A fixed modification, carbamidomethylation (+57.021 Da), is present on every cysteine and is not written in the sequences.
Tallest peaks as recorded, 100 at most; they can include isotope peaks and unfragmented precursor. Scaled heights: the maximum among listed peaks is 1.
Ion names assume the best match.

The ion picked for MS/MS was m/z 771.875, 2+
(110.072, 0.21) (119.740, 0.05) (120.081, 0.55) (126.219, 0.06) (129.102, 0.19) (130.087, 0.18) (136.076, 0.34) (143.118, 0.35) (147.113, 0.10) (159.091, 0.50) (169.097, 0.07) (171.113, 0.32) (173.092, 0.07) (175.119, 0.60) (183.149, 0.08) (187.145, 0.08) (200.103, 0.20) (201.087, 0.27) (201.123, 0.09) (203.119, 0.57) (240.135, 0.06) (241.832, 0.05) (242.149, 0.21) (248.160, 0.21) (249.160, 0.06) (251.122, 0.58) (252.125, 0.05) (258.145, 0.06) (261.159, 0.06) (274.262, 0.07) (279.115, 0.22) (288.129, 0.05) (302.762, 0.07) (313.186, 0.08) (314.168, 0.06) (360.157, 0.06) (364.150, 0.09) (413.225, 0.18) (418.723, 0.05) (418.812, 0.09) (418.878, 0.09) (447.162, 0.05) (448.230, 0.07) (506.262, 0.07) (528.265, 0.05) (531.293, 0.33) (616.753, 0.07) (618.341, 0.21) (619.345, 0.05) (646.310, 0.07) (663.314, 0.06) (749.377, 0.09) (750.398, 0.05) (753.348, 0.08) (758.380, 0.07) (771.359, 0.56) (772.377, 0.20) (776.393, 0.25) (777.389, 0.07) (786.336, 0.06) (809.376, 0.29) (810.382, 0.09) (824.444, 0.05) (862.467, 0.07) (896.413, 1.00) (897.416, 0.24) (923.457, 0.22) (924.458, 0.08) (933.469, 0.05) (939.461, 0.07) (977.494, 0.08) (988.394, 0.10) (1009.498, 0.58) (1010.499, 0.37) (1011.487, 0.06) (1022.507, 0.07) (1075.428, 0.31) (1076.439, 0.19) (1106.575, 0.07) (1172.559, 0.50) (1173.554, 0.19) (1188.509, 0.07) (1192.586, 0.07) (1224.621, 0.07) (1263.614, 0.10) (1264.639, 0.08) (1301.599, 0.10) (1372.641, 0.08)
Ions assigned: 175.119 is y1; 531.293 is y4; 646.310 is y5; 809.376 is y6; 896.413 is y7; 1009.498 is y8; 1172.559 is y9; 1301.599 is y10; 1372.641 is y11; 171.113 is b2; 242.149 is b3; 143.118 is a2; 364.150 is internal AEY; 136.076 is imm Y; 810.382 is y6 isotope; 897.416 is y7 isotope; 1010.499 is y8 isotope; 1173.554 is y9 isotope
Proposed sequence: GLAEYLSYDQIDR
Certainty: high
Share of listed intensity explained: 38%
Bonds covered: 9 of 12
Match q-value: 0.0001
Protein: Elongation factor Tu, mitochondrial (mEFTu2, Q7K3V6)
Species: Drosophila melanogaster

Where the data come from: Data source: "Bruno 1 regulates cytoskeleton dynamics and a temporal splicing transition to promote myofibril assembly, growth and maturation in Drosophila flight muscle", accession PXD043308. organism=Drosophila melanogaster. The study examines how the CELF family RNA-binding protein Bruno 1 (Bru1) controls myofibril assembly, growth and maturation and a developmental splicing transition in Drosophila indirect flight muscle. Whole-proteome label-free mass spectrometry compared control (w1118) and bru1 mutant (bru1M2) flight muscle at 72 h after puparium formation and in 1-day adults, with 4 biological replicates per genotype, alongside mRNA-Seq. The sample: material: flight muscle. Proteolysis was carried out with trypsin. Instrument: Q Exactive HF (fragmentation by HCD).